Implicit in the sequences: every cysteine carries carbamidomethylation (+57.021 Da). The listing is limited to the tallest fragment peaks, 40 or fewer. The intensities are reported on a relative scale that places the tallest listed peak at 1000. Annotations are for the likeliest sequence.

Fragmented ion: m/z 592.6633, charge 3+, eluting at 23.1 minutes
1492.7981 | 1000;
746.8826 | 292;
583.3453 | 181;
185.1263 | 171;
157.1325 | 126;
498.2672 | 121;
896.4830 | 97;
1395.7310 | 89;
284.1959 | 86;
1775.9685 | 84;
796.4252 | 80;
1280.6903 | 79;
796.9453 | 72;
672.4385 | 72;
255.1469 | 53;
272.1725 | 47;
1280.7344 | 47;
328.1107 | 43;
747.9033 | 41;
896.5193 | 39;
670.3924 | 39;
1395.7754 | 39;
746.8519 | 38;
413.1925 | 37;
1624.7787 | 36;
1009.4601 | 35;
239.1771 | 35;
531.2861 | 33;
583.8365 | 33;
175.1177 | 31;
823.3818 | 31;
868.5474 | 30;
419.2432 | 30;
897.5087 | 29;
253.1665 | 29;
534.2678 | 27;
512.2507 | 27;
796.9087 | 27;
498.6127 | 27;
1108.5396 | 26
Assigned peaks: 175.12 is y1, 272.17 is y2, 670.39 is y5, 896.48 is y7, 583.35 is y9 2+, 1280.69 is y10, 1395.73 is y11, 1492.80 is y12, 746.88 is y12 2+, 498.27 is y12 3+, 796.43 is y13 2+, 531.29 is y13 3+, 185.13 is b2, 284.20 is b3, 255.15 is y2-NH3, 157.13 is a2, 1775.97 is p, 328.11 is internal PDD, 512.25 is internal PEWV
Peptide call: ALVPDDLRPEWVLPR
Match confidence: 0.99
Modified residues: none
Calculated monoisotopic mass: 1774.9730 Da
Mass error: -2.8 ppm
Intensity explained: 77%
Bond coverage: 9 of 14
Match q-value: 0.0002
Measured neutral mass: 1774.968 Da
Order not fixed by the main ion series: A1-L2, L7-R8, P9-E10, W11-L13

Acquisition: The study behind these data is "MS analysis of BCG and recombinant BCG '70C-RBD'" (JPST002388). Sample details: organism: Mycobacterium bovis BCG; medium: Sauton medium; extract: SDS-PAGE gel band, in-gel trypsin digest. Enzyme: trypsin. Mass spectrometer used: TripleTOF 5600.